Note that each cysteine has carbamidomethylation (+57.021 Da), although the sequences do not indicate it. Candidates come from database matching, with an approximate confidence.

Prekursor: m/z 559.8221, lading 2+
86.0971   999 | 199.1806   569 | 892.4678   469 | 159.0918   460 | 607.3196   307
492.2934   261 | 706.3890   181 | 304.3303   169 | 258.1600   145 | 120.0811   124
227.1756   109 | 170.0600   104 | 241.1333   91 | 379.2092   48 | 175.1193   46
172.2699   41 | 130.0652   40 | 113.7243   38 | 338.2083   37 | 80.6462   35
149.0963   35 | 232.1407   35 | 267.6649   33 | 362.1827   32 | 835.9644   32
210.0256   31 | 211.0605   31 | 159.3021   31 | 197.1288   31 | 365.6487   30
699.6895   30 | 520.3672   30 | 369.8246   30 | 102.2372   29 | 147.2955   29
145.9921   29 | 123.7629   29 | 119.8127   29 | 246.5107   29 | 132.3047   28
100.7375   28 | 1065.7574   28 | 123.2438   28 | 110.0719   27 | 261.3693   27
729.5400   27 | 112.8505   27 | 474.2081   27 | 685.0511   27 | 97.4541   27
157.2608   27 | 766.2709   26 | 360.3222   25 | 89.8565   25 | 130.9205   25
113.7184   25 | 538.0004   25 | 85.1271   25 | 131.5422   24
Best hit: LIWVDIFGR
Confidence: high
Mods: none | Elemental formula: C55H83N13O12 | Cleavages seen: 7 of 8
Ion assignments: 86.0971 (immonium L/I), 120.0811 (immonium F), 159.0918 (immonium W), 175.1193 (y1), 199.1806 (a2), 227.1756 (b2), 232.1407 (y2), 362.1827 (y3-NH3), 379.2092 (y3), 492.2934 (y4), 607.3196 (y5), 706.3890 (y6), 892.4678 (y7)

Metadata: Digestion protease: trypsin. Instrument: Q Exactive.